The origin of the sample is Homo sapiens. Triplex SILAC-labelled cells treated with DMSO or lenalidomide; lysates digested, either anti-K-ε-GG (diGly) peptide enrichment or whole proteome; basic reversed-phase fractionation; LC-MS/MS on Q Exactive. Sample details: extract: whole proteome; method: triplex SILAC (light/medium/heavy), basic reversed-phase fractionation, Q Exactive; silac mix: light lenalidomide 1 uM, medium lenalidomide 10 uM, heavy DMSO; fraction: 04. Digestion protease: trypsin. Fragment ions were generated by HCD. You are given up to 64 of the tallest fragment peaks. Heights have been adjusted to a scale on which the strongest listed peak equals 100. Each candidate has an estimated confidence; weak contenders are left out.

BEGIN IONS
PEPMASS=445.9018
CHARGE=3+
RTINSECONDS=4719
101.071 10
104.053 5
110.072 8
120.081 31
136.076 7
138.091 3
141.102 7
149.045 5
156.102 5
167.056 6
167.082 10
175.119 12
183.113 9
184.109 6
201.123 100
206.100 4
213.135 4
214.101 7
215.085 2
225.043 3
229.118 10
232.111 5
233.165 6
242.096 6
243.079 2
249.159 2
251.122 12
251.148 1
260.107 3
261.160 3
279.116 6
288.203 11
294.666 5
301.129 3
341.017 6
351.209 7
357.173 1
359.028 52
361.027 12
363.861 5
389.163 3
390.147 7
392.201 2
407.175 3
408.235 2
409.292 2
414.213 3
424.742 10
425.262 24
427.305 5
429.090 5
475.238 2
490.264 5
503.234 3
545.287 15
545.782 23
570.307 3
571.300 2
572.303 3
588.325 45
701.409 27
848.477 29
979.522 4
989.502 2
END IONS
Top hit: DLQMFLYHLR (prob. 99%)
PTMs: none; Chemical formula: C62H94N16O15S; Calculated monoisotopic mass: 1334.6805 Da; Mass error: +2.3 ppm; Share of listed intensity explained: 68%; Measured neutral mass: 1334.684 Da
Interpreted peaks: 101.071 (Q immonium), 104.053 (M immonium), 110.072 (H immonium), 120.081 (F immonium), 136.076 (Y immonium), 175.119 (y1), 201.123 (a2), 213.135 (y3^2), 229.118 (b2), 232.111 (internal-QM-CO), 233.165 (internal-FL-CO), 251.122 (internal-MF-CO), 251.148 (internal-HL), 260.107 (internal-QM), 261.160 (internal-FL), 279.116 (internal-MF), 288.203 (y2), 294.666 (y4^2), 301.129 (internal-YH), 351.209 (y5^2), 357.173 (b3), 392.201 (internal-MFL), 407.175 (internal-QMF), 408.235 (y3-NH3), 414.213 (internal-LYH), 424.742 (y6^2), 425.262 (y3), 490.264 (y7^2), 545.782 (y8-NH3^2), 571.300 (y4-NH3), 588.325 (y4), 701.409 (y5), 848.477 (y6), 979.522 (y7)